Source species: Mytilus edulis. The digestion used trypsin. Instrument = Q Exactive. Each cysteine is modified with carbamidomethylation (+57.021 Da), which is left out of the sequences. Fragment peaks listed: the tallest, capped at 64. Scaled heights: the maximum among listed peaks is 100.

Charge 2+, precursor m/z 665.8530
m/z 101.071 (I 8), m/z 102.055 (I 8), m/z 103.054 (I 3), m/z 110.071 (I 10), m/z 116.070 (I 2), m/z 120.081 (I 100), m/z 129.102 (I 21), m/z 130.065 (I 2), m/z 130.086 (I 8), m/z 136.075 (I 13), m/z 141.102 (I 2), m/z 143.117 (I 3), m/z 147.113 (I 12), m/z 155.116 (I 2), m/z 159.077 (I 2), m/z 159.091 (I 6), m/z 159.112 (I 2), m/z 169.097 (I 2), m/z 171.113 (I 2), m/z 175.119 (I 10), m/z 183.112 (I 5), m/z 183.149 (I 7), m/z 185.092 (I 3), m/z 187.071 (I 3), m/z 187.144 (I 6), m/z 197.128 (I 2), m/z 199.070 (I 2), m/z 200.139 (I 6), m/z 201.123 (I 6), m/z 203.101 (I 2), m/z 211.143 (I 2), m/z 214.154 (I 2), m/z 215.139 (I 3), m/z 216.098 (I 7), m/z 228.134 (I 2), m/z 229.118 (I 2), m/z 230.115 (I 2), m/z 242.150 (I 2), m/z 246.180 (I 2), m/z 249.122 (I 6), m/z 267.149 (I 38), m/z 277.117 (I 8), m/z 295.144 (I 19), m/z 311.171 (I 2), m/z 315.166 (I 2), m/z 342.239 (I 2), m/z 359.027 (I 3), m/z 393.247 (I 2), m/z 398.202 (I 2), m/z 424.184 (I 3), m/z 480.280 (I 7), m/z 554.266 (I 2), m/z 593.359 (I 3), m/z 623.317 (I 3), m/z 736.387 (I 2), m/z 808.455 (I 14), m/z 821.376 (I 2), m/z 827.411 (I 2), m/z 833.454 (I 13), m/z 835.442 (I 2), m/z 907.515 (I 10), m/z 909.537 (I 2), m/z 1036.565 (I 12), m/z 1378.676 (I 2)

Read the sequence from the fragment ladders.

A precursor at m/z 665.8530 with charge 2+ means a neutral mass of 1329.691 Da.

Take water plus a proton (19.018) as the start and read the y series from the C-terminus:
y1 147.113: +128.095 = K
y2 246.180: +99.067 = V
y3 393.247: +147.067 = F
y4 480.280: +87.033 = S
y5 593.359: +113.079 = L/I
y7 808.455: +215.096 = a gap that may be N + T, or Q + S (this step gives no order)
y8 907.515: +99.060 = V
y9 1036.565: +129.050 = E
The last y ion falls 294.13 short of MH+, which corresponds to tentatively F + F

The b series is read from the N-terminus and starts from a proton (1.007):
b2 295.144: +294.137 = tentatively F + F
b3 424.184: +129.040 = E

The steps fix [294.137 Da]EV[215.096 Da]LSFVK, where a mass stands for residues that they leave open. L is written for L/I.

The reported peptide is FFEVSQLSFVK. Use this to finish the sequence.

FF accounts for the 294.137 gap (calc. 294.137).
SQ accounts for the 215.096 gap (calc. 215.091).
Total: 1329.697 Da calculated, 1329.691 Da from the precursor.

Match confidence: 99%
Fragment ions:
  101.071 immonium Q
  102.055 immonium E
  120.081 immonium F
  129.102 y1-H2O
  130.086 y1-NH3
  147.113 y1
  183.112 int LS-H2O
  201.123 int LS
  214.154 int QL-CO
  216.098 int SQ
  229.118 int EV
  242.150 int QL
  246.180 y2
  249.122 int FE-CO
  267.149 a2
  277.117 int FE
  295.144 b2
  315.166 int VSQ
  393.247 y3
  424.184 b3
  480.280 y4
  593.359 y5
  808.455 y7
  907.515 y8
  1036.565 y9